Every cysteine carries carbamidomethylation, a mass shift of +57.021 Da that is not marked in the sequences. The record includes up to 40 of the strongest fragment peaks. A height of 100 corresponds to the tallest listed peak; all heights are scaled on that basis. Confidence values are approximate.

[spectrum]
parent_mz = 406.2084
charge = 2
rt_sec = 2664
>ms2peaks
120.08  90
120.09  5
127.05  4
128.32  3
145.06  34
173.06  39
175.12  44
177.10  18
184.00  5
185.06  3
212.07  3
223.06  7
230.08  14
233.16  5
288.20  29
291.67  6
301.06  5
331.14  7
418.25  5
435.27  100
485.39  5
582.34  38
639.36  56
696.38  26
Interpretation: DGDVHIR, probability 0.90
PTMs: none; Monoisotopic mass: 810.3984 Da; Explained intensity: 41%; Bonds covered: 4 of 6; Protein's organism: Homo sapiens; Specificity: one end was not made by the enzyme
Ion assignments: 145.06 = a2; 173.06 = b2; 175.12 = y1; 288.20 = y2; 639.36 = y5; 696.38 = y6

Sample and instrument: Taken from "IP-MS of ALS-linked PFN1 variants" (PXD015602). In terms of species, the sample is from Homo sapiens. The protease here was trypsin. Instrument: Q Exactive, HCD.